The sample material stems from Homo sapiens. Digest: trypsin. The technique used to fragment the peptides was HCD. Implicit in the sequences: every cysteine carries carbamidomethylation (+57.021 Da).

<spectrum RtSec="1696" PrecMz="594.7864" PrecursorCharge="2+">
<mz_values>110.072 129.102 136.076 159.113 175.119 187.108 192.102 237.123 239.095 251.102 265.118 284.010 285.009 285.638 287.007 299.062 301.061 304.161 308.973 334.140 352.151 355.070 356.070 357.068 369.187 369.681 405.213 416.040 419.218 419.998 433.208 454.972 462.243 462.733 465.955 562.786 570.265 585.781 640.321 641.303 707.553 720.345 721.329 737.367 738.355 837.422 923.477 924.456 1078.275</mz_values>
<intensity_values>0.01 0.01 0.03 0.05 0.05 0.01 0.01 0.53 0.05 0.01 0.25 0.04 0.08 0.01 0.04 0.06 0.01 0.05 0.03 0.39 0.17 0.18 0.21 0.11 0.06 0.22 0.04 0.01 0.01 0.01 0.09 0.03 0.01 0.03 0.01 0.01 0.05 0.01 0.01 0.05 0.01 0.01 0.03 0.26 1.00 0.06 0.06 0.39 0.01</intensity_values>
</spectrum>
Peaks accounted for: 175.119 y(1) | 304.161 y(2) | 433.208 y(3) | 570.265 y(4) | 641.303 y(5) | 738.355 y(6) | 369.681 y(6)++ | 837.422 y(7) | 419.218 y(7)++ | 924.456 y(8) | 462.733 y(8)++ | 265.118 b(2) | 352.151 b(3) | 720.345 y(6)-H2O | 721.329 y(6)-NH3 | 334.140 b(3)-H2O | 237.123 a(2) | 585.781 precursor-H2O++ | 159.113 int SV-CO | 187.108 int SV | 251.102 int YS | 110.072 immonium H | 136.076 immonium Y
ID: TYSVPAHQ(+0.98)ER (firm, 99%)
PTMs: deamidation on Q8
Molecular formula: C51H77N15O18
Calculated mass: 1187.5571 Da
Explained intensity: 72%
Backbone bonds with an ion: 8 of 9
Taxon: Homo sapiens
Measured neutral mass: 1187.558 Da
Residues the ladder does not order: T1-Y2